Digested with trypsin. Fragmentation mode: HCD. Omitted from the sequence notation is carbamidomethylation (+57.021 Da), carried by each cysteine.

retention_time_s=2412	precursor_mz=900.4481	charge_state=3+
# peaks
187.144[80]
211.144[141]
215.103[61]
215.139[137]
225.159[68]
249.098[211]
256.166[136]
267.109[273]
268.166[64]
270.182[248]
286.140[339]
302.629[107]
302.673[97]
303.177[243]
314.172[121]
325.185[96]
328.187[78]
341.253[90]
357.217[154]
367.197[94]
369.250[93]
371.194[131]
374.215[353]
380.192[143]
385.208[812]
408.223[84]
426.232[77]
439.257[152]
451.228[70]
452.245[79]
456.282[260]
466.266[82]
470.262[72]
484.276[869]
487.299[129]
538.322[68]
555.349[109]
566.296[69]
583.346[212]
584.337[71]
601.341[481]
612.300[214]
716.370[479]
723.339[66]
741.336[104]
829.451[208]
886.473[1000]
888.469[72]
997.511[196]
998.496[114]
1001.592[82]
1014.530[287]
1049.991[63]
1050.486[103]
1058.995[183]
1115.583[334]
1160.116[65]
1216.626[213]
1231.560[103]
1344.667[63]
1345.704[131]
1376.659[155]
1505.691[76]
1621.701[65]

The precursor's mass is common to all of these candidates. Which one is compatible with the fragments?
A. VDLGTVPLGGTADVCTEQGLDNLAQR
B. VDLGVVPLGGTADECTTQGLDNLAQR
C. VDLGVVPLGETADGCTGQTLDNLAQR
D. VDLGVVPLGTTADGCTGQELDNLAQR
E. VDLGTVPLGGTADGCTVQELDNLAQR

VDLGVVPLGGTADECTTQGLDNLAQR, option B.

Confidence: 0.99
Assigned peaks: y8+ (886.473), b5+ (484.276), b4+ (385.208), y5+ (601.341), y6+ (716.370), y3+ (374.215), internal DLG (286.140), y10+ (1115.583), y9+ (1014.530), a5+ (456.282), internal LGV (270.182), y2+ (303.177), y11+ (1216.626), b6+ (583.346), y7+ (829.451), y9-NH3+ (997.511), y20++ (1058.995), y12+ (1376.659), internal PL (211.144), internal GVV (256.166), y4+ (487.299), a6+ (555.349), y20-NH3++ (1050.486), internal PLGG (325.185), b4-H2O+ (367.197), internal LGVV (369.250), b5-H2O+ (466.266), b3+ (328.187), internal PLGGT (426.232), y13+ (1505.691), internal PLG (268.166), y20-H2O++ (1049.991), b2+ (215.103)